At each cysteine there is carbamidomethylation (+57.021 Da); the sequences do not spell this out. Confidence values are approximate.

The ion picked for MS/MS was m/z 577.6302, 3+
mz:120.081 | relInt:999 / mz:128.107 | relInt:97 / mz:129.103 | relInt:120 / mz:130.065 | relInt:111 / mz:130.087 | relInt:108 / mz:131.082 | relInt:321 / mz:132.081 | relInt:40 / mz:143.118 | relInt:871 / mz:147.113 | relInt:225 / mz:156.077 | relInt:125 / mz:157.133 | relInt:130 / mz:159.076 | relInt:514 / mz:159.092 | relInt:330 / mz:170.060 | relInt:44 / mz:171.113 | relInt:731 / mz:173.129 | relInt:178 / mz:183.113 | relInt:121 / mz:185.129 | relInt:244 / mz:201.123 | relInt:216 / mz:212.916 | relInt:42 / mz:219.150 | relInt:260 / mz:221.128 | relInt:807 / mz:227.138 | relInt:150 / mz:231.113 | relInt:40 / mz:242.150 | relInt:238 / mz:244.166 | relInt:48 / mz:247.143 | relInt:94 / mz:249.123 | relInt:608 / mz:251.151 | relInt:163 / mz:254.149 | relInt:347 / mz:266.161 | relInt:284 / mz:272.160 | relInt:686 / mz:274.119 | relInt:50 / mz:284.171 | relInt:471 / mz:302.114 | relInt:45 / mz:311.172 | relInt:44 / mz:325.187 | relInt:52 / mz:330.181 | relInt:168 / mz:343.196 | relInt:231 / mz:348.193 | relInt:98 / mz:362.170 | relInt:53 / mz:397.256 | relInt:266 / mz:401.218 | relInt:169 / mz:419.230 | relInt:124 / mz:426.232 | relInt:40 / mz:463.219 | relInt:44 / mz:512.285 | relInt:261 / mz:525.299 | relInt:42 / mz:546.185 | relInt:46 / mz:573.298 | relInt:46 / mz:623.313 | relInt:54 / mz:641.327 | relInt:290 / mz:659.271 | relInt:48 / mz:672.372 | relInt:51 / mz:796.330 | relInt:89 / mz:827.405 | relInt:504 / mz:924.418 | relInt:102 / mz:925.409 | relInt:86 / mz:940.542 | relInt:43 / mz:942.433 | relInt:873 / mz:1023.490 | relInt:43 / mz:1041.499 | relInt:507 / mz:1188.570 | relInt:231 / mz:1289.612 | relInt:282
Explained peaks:
147.113	y1
284.171	y2
397.256	y3
512.285	y4
641.327	y5
827.405	y6
942.433	y7
1041.499	y8
1188.570	y9
1289.612	y10
159.076	b2
272.160	b3
343.196	b4
129.103	y1-H2O
130.087	y1-NH3
266.161	y2-H2O
623.313	y5-H2O
924.418	y7-H2O
925.409	y7-NH3
1023.490	y8-H2O
254.149	b3-H2O
325.187	b4-H2O
525.299	b6-H2O
672.372	b7-H2O
131.082	a2
244.166	a3
143.118	internal GI-CO
157.133	internal IA-CO
171.113	internal GI
173.129	internal VT-CO
183.113	internal VT-H2O
185.129	internal IA
201.123	internal VT
219.150	internal FV-CO
221.128	internal TF-CO
231.113	internal TF-H2O
242.150	internal GIA
247.143	internal FV
249.123	internal TF
251.151	internal LH
274.119	internal DW-CO
302.114	internal DW
330.181	internal VTF-H2O
348.193	internal VTF
362.170	internal FVD
419.230	internal AVTF
463.219	internal TFVD
546.185	internal DWED
120.081	imm(F)
159.092	imm(W)
Top hit: TGIAVTFVDWEDLHK
How sure: firm, 99%
Modified residues: none; Molecular formula: C80H119N19O24; Calculated monoisotopic mass: 1729.8675 Da; Intensity explained: 93%; Order not shown by the fragments: T1-G2

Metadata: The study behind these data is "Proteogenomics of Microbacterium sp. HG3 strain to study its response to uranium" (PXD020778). The sample was taken from Microbacterium sp. The sample: strain: HG3. Cleavage enzyme: trypsin. MS used: Q Exactive HF.